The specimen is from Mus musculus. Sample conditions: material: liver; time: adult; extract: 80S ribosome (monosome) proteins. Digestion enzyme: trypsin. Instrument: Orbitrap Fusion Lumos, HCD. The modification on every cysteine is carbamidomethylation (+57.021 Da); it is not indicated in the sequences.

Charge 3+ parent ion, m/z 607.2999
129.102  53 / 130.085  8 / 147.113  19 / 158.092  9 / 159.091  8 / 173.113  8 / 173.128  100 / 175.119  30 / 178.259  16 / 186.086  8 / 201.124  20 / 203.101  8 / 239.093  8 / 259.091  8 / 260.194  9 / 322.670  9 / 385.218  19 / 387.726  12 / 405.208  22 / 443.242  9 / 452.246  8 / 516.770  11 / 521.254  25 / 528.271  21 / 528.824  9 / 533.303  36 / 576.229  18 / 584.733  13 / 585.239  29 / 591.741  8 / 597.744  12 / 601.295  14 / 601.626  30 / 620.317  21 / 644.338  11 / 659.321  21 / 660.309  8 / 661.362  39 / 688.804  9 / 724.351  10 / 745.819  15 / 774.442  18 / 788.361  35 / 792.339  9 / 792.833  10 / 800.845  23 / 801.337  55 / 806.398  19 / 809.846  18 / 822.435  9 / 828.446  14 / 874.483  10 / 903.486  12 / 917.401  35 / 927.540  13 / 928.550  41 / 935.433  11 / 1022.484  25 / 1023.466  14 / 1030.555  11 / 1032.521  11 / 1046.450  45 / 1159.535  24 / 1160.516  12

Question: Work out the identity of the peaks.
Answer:
y1 175.119
y3 405.208
y4 533.303
y5 661.362
y6 774.442
y6(2+) 387.726
y7 903.486
y7(2+) 452.246
y8 1032.521
y8(2+) 516.770
b4 528.271
b5 659.321
b6 788.361
b7 917.401
b8 1046.450
b9 1159.535
y1-17 158.092
y5-17 644.338
y5-17(2+) 322.670
y7-18(2+) 443.242
parent-18(3+) 601.295
parent-17(3+) 601.626

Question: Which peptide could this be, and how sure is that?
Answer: RIEEMEEELQKTER, secure, 99%

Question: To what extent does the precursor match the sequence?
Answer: Error in ppm: -0.2 (calculated m/z 607.3000).

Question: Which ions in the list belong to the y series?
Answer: y1, y3, y4, y5, y6, y7 and y8.

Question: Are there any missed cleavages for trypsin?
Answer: 2 in total, after R1 and K11.

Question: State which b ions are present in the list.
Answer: b4, b5, b6, b7, b8 and b9.